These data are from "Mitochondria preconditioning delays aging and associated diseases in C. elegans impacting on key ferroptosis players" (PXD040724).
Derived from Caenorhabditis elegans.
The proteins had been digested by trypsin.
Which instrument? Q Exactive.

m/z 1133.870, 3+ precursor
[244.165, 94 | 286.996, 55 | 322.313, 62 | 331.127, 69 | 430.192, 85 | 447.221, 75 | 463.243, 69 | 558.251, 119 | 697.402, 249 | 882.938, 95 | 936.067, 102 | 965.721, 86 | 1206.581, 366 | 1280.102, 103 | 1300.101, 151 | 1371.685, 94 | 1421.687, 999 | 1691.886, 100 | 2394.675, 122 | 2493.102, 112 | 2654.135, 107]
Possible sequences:
#1 VSDQQPWFGMEQEYLIVDRDEHPLGWPK (60%)
Fragment annotation:
- 244.165: y2+
- 331.127: int(SDQ)
- 430.192: b4+
- 558.251: b5+
- 697.402: y6+
- 1206.581: y20++
- 1421.687: y23++